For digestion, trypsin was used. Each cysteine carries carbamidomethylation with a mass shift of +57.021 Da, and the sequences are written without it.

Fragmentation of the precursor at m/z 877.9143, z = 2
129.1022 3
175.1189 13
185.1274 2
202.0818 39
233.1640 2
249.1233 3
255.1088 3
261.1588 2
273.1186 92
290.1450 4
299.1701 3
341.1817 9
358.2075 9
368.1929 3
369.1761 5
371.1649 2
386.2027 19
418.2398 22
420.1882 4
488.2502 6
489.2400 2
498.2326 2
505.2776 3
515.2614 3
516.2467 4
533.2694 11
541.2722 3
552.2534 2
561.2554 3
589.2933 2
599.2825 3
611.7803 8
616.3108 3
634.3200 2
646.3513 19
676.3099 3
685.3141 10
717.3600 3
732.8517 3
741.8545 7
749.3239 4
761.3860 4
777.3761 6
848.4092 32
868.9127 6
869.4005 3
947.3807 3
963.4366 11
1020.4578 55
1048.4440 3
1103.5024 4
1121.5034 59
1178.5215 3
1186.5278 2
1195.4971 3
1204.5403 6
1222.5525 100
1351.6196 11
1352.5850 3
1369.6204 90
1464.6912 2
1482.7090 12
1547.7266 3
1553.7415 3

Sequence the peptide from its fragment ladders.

At charge 2+, a precursor m/z of 877.9143 gives a neutral mass of 1753.814 Da.

y ions read from the C-terminal end; the starting point is water plus a proton (19.018):
y1 175.1189: +156.1011 = R
y2 290.1450: +115.0261 = D
y3 418.2398: +128.0948 = K
y5 646.3513: +228.1115 = a gap (could be D + L/I, or E + V, or M + P, in either order)
y7 848.4092: +202.0579 = a gap (could be A + M, or D + S, in either order)
y8 963.4366: +115.0274 = D
y9 1020.4578: +57.0212 = G
y10 1121.5034: +101.0456 = T
y12 1369.6204: +248.1170 = a gap (could be F + T, in either order)
y13 1482.7090: +113.0886 = L/I
y14 1553.7415: +71.0325 = A
Difference between MH+ and the last y ion: 201.08 = a gap (could be N + S, in either order)

b-ion series, N-terminus onward, starting at 1.007 (a proton):
b2 202.0818: +201.0745 = a gap (could be N + S, in either order)
b3 273.1186: +71.0368 = A
b4 386.2027: +113.0841 = L/I
b5 533.2694: +147.0667 = F
b6 634.3200: +101.0506 = T
b 1222.5525: +588.2325 = a gap, not read here

Between the cleavages of b 1222.5525 and y 646.3513, by the precursor mass: 113.08 = L/I
Between the cleavages of b 1222.5525 and y 418.2398, by the precursor mass: 115.04 = D

Result: {201.0745}ALFTTGD{202.0579}LDKDR, incomplete where a mass is shown. L stands for leucine or isoleucine, which have the same mass.

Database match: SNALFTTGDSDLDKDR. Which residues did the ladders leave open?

201.0745 Da is SN, whose residues add up to 201.075.
202.0579 Da is SD, whose residues add up to 202.059.
The whole peptide comes to 1753.812 Da, against 1753.814 measured.

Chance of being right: 99%
Peak identities: 175.1189: y_1, 290.1450: y_2, 418.2398: y_3, 646.3513: y_5, 848.4092: y_7, 963.4366: y_8, 1020.4578: y_9, 1121.5034: y_10, 561.2554: y_10++, 611.7803: y_11++, 1369.6204: y_12, 685.3141: y_12++, 1482.7090: y_13, 741.8545: y_13++, 1553.7415: y_14, 777.3761: y_14++, 202.0818: b_2, 273.1186: b_3, 386.2027: b_4, 533.2694: b_5, 634.3200: b_6, 1222.5525: b_12, 1103.5024: y_10-H2O, 552.2534: y_10-H2O++, 1351.6196: y_12-H2O, 1352.5850: y_12-NH3, 676.3099: y_12-H2O++, 1464.6912: y_13-H2O, 732.8517: y_13-H2O++, 255.1088: b_3-H2O, 368.1929: b_4-H2O, 369.1761: b_4-NH3, 515.2614: b_5-H2O, 516.2467: b_5-NH3, 616.3108: b_6-H2O, 717.3600: b_7-H2O, 1204.5403: b_12-H2O, 358.2075: a_4, 505.2776: a_5, 868.9127: p-H2O++, 869.4005: p-NH3++, 185.1274: AL internal, 233.1640: LF-CO internal, 249.1233: FT internal, 261.1588: LF internal, 299.1701: NAL internal